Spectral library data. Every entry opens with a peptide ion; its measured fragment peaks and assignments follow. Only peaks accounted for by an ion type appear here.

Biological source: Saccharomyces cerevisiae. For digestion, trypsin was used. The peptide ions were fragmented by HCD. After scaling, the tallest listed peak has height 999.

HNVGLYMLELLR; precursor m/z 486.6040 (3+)
104.054 267 immonium M
110.072 327 immonium H
136.076 999 immonium Y
175.120 747 y1
271.180 245 y2-NH3
288.205 274 y2
401.286 305 y3
504.261 230 b5-NH3
521.282 447 b5
643.420 529 y5
684.350 381 b6
774.456 307 y6
Match probability: 0.99

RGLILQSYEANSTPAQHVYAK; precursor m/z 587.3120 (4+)
101.071 417 immonium Q
102.055 129 immonium E
112.087 81 immonium R-NH3
129.103 305 y1-H2O
130.087 125 y1-NH3
136.076 999 immonium Y
147.113 210 y1
201.124 524 y2-NH3
218.150 94 y2
223.109 197 internal SY-CO
251.104 141 internal SY
357.175 79 internal STPA
381.212 129 y3
412.303 140 a4
434.214 78 internal PAQH
440.300 479 b4
457.248 181 y8²⁺
525.388 145 a5
533.283 99 internal PAQHV
553.382 514 b5
643.834 81 y12²⁺
681.446 172 b6
728.375 77 y6-NH3
740.476 92 a7
745.396 75 y6
750.466 202 b7-H2O
768.476 220 b7
816.429 76 y7
913.494 637 y8
931.544 73 b8
1001.491 95 y18-H2O²⁺
1101.570 155 y10
Match probability: 0.99

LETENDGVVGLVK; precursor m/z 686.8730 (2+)
102.055 181 immonium E
129.103 129 y1-H2O
130.087 94 y1-NH3
147.113 258 y1
203.104 296 internal ET-CO
213.087 118 internal ET-H2O
215.140 999 a2
230.079 41 internal ND
231.099 295 internal ET
243.135 888 b2
246.182 268 y2
270.183 80 internal VGL
287.100 30 internal NDG
326.173 104 b3-H2O
344.183 139 b3
345.143 48 internal TEN
359.267 66 y3
369.251 33 internal VVGL
386.169 56 internal NDGV
416.289 539 y4
455.219 35 b4-H2O
460.171 63 internal TEND
515.357 449 y5
556.808 55 y11-H2O²⁺
557.301 48 y11-NH3²⁺
614.426 80 y6
671.446 471 y7
677.873 47 p-H2O²⁺
786.478 376 y8
883.499 89 y9-NH3
900.518 676 y9
1011.552 48 y10-H2O
1029.560 318 y10
1112.602 53 y11-H2O
1113.588 74 y11-NH3
1130.609 737 y11
1241.651 43 y12-H2O
1242.645 45 y12-H2O 13C
1259.660 125 y12
Match probability: 0.99

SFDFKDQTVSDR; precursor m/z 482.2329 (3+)
101.071 98 immonium Q
120.081 558 immonium F
175.120 228 y1
207.114 999 a2
235.108 224 b2
377.180 192 y3
474.743 178 y8²⁺
476.247 163 y4
506.225 42 internal DFKD
548.279 130 y9²⁺
577.295 162 y5
605.791 90 y10²⁺
687.350 38 y6-H2O
705.362 143 y6
820.383 447 y7
948.481 58 y8
Match probability: 0.99

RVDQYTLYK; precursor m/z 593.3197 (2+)
129.103 585 y1-H2O
130.087 432 y1-NH3
136.076 999 immonium Y
147.113 708 y1
310.178 500 y2
371.206 193 b3
373.189 158 b6-H2O²⁺
382.195 148 b6²⁺
423.263 80 y3
499.267 180 b4
634.330 77 a5
662.334 162 b5
735.385 122 a6
745.366 241 b6-H2O
763.376 507 b6
848.469 557 a7
876.462 790 b7
1011.530 223 y8-H2O
1039.533 242 b8
Match probability: 0.99